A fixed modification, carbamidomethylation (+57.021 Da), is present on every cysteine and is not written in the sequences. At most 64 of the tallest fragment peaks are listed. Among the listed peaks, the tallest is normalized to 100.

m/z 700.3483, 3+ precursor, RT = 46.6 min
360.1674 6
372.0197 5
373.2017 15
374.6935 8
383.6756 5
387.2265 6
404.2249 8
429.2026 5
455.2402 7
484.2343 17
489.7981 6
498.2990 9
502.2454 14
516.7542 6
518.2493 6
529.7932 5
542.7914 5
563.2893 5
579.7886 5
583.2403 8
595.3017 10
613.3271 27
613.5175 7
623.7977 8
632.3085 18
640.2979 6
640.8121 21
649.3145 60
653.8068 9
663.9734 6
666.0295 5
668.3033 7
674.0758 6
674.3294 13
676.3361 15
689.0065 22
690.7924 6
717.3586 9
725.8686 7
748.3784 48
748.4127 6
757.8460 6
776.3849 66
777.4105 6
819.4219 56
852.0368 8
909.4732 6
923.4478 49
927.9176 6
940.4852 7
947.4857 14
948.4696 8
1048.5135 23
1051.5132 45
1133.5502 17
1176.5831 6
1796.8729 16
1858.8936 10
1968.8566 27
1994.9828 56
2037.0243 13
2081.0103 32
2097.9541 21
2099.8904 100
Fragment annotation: y(3) (373.2017) | y(6)²⁺ (374.6935) | internal-QTQA (429.2026) | y(4)-H2O (484.2343) | b(6) (498.2990) | y(4) (502.2454) | y(10)-H2O²⁺ (579.7886) | b(7) (613.3271) | b(12)-NH3²⁺ (632.3085) | b(12)²⁺ (640.8121) | y(5) (649.3145) | y(11)-NH3²⁺ (653.8068) | b(13)²⁺ (676.3361) | b(14)-NH3²⁺ (717.3586) | b(14)²⁺ (725.8686) | y(6) (748.3784) | b(8) (776.3849) | y(7) (819.4219) | b(9) (923.4478) | y(17)-NH3²⁺ (927.9176) | y(8) (947.4857) | y(9) (1048.5135) | b(10) (1051.5132) | y(10) (1176.5831)
Suggested sequence: KVAAGADYFQTQAVFEPEK
P(correct): 99%
Calculated mass: 2098.0371 Da
Precursor error: -6.7 ppm
Explained intensity: 52%
Bond coverage: 11 of 18
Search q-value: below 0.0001
Observed mass: 2098.023 Da
Residues the ladder does not order: K1-A6, P17-K19

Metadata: Protease used: trypsin.